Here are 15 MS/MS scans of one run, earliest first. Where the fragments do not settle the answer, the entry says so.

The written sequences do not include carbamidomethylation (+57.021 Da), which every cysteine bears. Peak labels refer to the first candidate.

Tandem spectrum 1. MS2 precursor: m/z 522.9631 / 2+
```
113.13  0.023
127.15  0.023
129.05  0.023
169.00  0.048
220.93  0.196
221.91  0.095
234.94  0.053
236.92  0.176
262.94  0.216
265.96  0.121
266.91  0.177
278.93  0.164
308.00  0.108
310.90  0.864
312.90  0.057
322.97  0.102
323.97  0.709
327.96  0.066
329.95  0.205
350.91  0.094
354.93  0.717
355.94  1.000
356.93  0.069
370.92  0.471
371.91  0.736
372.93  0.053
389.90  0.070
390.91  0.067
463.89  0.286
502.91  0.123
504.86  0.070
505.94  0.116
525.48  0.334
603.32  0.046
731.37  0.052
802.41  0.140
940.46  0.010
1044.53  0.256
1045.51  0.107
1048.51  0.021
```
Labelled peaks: nothing assigned
Ranking: not identified

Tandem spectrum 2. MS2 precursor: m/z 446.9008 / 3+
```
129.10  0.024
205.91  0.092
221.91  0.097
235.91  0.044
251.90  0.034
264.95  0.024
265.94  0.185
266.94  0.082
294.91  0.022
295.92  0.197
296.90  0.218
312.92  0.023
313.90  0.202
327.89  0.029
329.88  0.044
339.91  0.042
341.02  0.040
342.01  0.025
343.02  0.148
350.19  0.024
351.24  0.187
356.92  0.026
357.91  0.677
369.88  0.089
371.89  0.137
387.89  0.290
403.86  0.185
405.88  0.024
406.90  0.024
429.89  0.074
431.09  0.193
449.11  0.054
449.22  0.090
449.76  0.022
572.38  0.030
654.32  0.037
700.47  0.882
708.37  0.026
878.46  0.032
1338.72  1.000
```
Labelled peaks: nothing assigned
Ranking: no reliable match

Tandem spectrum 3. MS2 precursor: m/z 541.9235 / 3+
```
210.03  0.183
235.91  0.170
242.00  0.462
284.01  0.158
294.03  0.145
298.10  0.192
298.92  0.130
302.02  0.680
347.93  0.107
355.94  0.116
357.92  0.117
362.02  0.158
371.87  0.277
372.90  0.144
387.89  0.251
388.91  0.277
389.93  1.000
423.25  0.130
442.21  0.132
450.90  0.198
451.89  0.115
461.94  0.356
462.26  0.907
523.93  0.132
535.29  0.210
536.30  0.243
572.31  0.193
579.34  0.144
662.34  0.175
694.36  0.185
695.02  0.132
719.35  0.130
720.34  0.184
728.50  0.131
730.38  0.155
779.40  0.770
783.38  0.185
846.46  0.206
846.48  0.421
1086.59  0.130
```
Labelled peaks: nothing assigned
Ranking: no reliable match

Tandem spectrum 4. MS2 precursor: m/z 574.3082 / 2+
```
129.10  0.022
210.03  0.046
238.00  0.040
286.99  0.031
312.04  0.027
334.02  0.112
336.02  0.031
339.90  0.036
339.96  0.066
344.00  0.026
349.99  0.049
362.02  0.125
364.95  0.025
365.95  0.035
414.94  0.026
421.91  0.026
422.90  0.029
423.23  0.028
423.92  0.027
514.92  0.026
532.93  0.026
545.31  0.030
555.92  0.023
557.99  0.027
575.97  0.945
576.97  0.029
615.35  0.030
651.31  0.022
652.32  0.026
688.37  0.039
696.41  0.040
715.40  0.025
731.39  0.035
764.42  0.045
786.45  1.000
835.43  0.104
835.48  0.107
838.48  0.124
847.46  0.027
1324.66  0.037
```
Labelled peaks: nothing assigned
Ranking: no reliable match

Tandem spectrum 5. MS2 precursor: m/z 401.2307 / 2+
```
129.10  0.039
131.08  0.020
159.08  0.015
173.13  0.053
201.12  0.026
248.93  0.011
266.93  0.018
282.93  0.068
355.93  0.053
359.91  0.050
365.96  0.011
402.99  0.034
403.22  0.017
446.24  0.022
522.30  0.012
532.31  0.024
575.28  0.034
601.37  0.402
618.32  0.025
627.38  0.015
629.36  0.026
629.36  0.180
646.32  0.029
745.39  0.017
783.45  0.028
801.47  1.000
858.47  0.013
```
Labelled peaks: nothing assigned
Ranking: unassigned
Part of the spectrum fits: SAGKIVAEEAAR/3 at m/z 401.22, with b2 159.08, y4 446.24, y5 575.28, b7 627.38, y6 646.32, y7 745.39, y8 858.47

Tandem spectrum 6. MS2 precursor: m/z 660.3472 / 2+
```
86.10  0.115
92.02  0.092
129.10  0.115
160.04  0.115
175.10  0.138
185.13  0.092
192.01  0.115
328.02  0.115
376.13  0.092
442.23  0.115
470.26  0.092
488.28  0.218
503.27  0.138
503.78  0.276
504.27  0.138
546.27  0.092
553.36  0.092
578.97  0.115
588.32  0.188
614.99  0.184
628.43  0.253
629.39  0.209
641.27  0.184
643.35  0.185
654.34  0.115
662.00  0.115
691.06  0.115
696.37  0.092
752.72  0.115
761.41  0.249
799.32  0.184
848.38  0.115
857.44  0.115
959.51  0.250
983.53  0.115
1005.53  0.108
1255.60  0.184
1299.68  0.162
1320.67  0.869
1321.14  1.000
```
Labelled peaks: nothing assigned
Ranking: none found

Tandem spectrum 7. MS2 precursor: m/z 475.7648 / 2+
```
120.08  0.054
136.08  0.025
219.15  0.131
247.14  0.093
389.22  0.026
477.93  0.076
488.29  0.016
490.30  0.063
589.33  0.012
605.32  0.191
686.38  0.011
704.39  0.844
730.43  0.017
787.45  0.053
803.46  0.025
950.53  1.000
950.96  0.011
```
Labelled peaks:
immonium F	120.08
a2	219.15
b2	247.14
y4	490.30
y5	605.32
y6-H2O	686.38
y6	704.39
y7	803.46
parent	950.53
Ranking:
#1 FVVDTLTR [strong, 90%]
Modifications: none | Molecular formula: C43H71N11O13 | Matched intensity: 91%

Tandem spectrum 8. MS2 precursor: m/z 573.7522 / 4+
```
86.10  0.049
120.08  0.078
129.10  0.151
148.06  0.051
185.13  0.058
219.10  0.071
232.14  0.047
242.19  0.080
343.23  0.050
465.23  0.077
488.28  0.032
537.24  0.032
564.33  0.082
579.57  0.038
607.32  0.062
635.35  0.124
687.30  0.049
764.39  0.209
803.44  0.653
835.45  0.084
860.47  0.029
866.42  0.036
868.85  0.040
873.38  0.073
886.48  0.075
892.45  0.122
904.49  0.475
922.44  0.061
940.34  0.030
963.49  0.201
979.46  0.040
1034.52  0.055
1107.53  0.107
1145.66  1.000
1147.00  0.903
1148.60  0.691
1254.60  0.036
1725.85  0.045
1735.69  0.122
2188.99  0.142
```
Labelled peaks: nothing assigned
Ranking: no reliable match

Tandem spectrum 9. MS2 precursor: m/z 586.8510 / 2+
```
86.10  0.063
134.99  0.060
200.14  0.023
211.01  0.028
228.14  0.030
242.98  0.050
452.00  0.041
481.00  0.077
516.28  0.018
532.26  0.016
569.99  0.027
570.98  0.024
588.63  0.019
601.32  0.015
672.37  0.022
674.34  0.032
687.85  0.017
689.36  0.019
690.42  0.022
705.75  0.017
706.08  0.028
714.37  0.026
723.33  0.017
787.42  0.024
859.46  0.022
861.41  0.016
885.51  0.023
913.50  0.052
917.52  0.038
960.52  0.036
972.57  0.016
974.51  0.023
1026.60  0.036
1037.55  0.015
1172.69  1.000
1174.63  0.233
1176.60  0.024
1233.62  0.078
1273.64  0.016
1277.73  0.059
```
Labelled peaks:
immonium L/I	86.10
b6	672.37
b8	913.50
y8	972.57
b9	1026.60
parent	1172.69
Ranking:
#1 SLSLRDQLLK [very weak, 25%]
#2 SISLRDQLLK [very weak, 25%]
#3 another sequence or form [weak, 50%]
Leucine and isoleucine cannot be told apart here.

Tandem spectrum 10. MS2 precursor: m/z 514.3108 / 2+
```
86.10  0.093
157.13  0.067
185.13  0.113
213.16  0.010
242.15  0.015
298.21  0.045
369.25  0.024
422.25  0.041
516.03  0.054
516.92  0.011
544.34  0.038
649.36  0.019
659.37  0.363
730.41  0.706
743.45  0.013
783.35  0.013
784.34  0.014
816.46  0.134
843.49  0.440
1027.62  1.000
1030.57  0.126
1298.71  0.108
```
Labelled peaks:
immonium L/I	86.10
a2	157.13
b2	185.13
b3	298.21
y7^2	422.25
y6	730.41
y7	843.49
parent	1027.62
Ranking:
#1 ALLEERIAL [very weak, 15%]
#2 AILEERLAI [very weak, 15%]
#3 AILNLNLEK [very weak, 5%]
#4 another sequence or form [moderate, 65%]

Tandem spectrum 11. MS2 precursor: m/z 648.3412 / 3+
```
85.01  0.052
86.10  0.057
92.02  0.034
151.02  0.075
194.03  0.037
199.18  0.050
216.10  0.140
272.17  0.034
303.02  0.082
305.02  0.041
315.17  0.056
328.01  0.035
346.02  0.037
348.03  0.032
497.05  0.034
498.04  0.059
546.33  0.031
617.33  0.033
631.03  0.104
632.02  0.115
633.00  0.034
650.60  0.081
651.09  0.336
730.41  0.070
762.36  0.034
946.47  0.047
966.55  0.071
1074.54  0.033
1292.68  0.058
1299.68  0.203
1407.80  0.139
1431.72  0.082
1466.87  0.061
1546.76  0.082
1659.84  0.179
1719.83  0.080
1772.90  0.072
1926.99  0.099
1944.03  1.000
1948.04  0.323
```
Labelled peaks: nothing assigned
Ranking: not identified

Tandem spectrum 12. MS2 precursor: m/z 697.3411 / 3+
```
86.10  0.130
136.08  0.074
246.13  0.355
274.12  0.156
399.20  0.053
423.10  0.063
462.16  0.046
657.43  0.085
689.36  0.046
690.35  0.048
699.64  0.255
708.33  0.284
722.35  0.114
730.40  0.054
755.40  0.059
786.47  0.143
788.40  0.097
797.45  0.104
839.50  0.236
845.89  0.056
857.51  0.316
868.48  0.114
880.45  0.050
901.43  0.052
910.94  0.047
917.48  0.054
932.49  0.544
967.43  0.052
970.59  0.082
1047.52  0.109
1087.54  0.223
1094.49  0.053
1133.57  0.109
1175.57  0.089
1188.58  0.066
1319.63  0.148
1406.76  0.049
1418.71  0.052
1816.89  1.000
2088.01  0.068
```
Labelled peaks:
immonium L/I	86.10
a2	246.13
b2	274.12
y9	1087.54
y10	1188.58
y11	1319.63
y16	1816.89
Ranking:
#1 CIPGMLVMTPSDENELRK [strong, 90%]
Modifications: only the fixed ones | Molecular formula: C87H148N24O29S3 | Matched intensity: 36%
Likely co-fragmented peptide: CDM(ox)IAEGIIGAVK/2 at m/z 696.85, with b3 423.10, y7 657.43, y8 786.47, y9 857.51, y10 970.59

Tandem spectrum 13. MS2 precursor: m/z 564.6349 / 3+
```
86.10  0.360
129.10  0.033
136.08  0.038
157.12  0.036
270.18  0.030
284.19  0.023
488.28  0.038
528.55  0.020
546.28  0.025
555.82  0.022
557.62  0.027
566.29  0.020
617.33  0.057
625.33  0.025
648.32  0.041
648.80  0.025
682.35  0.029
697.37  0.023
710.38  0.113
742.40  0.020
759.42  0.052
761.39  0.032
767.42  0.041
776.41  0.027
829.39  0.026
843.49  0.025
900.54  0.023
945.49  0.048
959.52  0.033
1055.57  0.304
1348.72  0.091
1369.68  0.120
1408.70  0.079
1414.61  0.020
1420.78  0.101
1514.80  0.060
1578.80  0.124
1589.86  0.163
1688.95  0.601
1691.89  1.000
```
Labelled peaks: nothing assigned
Ranking: no confident match

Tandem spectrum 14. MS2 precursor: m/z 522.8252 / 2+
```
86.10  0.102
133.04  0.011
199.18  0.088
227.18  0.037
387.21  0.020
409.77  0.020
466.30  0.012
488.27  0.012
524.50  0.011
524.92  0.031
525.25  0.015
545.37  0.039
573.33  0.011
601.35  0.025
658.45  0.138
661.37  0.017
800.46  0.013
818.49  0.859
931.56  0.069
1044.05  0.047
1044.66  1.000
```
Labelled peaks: nothing assigned
Ranking: no confident match

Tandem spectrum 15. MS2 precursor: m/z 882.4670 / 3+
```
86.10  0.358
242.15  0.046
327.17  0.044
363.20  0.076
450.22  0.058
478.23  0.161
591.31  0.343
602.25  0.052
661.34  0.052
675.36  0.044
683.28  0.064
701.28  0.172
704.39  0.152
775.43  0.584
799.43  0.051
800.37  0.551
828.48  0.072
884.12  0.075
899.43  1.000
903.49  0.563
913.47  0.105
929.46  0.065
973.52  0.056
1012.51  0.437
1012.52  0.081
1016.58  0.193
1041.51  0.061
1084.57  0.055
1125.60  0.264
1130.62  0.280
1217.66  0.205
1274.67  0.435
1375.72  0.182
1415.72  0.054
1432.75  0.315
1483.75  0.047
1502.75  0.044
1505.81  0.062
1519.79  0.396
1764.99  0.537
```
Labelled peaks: nothing assigned
Ranking: no peptide assigned

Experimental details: The sample derives from Pseudomonas fluorescens. Sample details: material: cells; medium: BHI broth; time: 24 h growth; extract: whole-cell lysate, tryptic digest. The digestion used trypsin. The mass spectrometer was TripleTOF 6600.